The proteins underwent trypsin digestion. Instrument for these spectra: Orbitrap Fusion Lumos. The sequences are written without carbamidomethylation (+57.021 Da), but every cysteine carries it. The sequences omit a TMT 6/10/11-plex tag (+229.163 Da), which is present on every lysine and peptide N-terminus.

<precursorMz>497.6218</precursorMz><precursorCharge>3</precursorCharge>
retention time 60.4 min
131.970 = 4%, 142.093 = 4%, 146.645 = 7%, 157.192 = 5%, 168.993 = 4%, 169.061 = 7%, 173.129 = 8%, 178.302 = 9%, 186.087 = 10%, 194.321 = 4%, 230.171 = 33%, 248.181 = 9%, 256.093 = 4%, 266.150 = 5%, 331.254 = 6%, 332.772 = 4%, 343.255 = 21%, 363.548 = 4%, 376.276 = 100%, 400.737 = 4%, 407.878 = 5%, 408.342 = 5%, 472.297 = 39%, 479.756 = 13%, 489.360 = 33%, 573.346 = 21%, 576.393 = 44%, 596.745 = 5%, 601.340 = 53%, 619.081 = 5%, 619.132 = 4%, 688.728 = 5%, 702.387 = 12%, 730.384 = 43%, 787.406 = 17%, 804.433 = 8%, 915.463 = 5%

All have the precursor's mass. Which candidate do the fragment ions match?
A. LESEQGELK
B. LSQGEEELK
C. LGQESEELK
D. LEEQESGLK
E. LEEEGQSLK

E, sequence LEEEGQSLK.

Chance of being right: 0.99
Fragment annotation: internal GQ = 186.087 | tag ion = 230.171 | b1 = 343.255 | y1 = 376.276 | b2 = 472.297 | y2 = 489.360 | a3 = 573.346 | y3 = 576.393 | b3 = 601.340 | a4 = 702.387 | b4 = 730.384 | b5 = 787.406 | b6 = 915.463